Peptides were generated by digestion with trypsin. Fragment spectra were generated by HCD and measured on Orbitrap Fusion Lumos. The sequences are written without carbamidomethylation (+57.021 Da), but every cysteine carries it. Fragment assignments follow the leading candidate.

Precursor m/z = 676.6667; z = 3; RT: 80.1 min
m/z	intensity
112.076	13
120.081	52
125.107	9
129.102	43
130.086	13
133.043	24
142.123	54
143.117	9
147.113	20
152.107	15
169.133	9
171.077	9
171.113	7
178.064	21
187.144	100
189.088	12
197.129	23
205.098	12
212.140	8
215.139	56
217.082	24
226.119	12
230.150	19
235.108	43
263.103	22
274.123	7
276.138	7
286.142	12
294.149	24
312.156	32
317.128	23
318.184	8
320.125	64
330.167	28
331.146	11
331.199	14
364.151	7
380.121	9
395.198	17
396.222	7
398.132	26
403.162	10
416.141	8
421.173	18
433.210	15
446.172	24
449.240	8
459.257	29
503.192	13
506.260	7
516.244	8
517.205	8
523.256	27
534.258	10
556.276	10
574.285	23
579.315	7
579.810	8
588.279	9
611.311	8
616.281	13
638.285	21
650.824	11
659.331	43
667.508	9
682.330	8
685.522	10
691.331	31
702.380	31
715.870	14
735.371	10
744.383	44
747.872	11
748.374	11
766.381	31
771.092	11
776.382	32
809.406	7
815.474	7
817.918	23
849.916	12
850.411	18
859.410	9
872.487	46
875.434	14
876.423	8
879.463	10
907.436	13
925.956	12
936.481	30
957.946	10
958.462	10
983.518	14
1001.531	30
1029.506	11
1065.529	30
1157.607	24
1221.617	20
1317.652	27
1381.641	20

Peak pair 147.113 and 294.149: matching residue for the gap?
A gap of 147.036 fits methionine (M) with oxidation, residue mass 147.035.

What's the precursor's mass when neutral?
With 1.00728 as the proton mass, (m/z − 1.00728) × 3 = 2026.978 Da.

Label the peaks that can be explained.
y1 = 147.113, y2 = 294.149, y3 = 395.198, y5 = 523.256, y6 = 638.285, y7 = 766.381, y8 = 879.463, y9 = 936.481, y10 = 1065.529, y11 = 1221.617, y11^2+ = 611.311, y12 = 1381.641, y12^2+ = 691.331, y13^2+ = 747.872, y14^2+ = 776.382, y15^2+ = 849.916, y16^2+ = 907.436, y17^2+ = 957.946, b2 = 215.139, b3 = 330.167, b5 = 534.258, y1-H2O = 129.102, y1-NH3 = 130.086, y2-CH4SO = 230.150, y2-H2O = 276.138, y3-CH4SO = 331.199, y5-CH4SO = 459.257, y6-CH4SO = 574.285, y7-CH4SO = 702.380, y7-H2O = 748.374, y9-CH4SO = 872.487, y10-CH4SO = 1001.531, y11-CH4SO^2+ = 579.315, y12-CH4SO = 1317.652, y12-CH4SO^2+ = 659.331, y12-H2O^2+ = 682.330, y13-CH4SO^2+ = 715.870, y14-CH4SO^2+ = 744.383, y15-CH4SO^2+ = 817.918, y16-CH4SO^2+ = 875.434, y17-CH4SO^2+ = 925.956, b2-H2O = 197.129, b3-H2O = 312.156, b5-H2O = 516.244, b16-NH3^2+ = 859.410, a2 = 187.144, a5 = 506.260, int FGL = 318.184, int DFG = 320.125, int GLC = 331.146, int TDF = 364.151, int TDFG = 421.173, int DFGL = 433.210, int CK[Formyl]E = 446.172, int CK[Formyl]EG = 503.192, immonium F = 120.081, immonium C(cam) = 133.043, y15^2+ isotope = 850.411

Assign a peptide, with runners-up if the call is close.
ITDFGLCK[Formyl]EGIKDGATM[Oxidation]K
Est. probability: 90%